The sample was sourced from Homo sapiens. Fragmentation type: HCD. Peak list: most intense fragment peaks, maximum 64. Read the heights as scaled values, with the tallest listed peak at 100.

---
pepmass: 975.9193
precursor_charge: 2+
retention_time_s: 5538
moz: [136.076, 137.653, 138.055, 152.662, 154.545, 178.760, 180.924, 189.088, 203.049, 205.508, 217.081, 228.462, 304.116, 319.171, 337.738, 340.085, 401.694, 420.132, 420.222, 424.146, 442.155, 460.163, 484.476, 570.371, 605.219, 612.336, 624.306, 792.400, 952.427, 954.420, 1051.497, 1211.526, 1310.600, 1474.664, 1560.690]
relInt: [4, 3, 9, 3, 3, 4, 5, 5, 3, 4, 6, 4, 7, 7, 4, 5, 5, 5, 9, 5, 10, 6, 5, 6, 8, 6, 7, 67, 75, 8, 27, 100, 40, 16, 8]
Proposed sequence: SESSSYVC(cam)VC(cam)PAGFTGSR
Certainty: confident
Alternative assignments: -
Elemental formula: C80H123N23O30S2
Monoisotopic mass: 1949.8248 Da
Mass error: -0.4 ppm
Share of listed intensity explained: 75%
Protein's organism: Homo sapiens
Neutral mass: 1949.824 Da
Order taken from the database: S1-E2, S5-Y6, P11-A12, G13-F14, G16-R18
Peaks accounted for:
- immonium Y, 136.076
- a2, 189.088
- b2, 217.081
- b3, 304.116
- y3, 319.171
- y4, 420.222
- b5-H2O, 460.163
- y6, 624.306
- y8, 792.400
- y9, 952.427
- y10, 1051.497
- y11, 1211.526
- y12, 1310.600
- y14, 1560.690